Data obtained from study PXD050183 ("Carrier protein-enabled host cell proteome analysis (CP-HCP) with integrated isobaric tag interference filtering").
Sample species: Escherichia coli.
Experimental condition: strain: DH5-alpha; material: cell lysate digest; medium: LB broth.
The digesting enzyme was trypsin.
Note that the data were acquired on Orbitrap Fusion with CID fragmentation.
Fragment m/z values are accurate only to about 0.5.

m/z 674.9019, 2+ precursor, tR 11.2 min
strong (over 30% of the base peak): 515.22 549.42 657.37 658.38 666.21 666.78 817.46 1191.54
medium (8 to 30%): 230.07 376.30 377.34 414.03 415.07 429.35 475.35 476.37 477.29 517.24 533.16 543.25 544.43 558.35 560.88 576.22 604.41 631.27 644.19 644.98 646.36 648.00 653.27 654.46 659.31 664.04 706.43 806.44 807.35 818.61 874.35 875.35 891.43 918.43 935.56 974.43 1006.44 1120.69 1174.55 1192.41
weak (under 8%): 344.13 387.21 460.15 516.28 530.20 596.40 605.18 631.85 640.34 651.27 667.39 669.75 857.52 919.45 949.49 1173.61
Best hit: (tmt)-NAQTTEVK(tmt) (confidence 0.90)
Modified residues: a TMT 6/10/11-plex tag on the N-terminus and a TMT 6/10/11-plex tag on K8
Backbone bonds with an ion: 6 of 7
Protein: Alkyl hydroperoxide reductase subunit F (ahpF, P35340)
Location: 411-418
Organism: Escherichia coli
Ions assigned:
precursor-NH3++: 666.78
a3: 515.22
precursor-H2O++: 666.21
y1: 376.30
b4: 644.19
y2: 475.35
b3: 543.25
b6: 874.35
y5: 806.44
y3: 604.41
b1: 344.13
a2: 387.21
b6-NH3: 857.52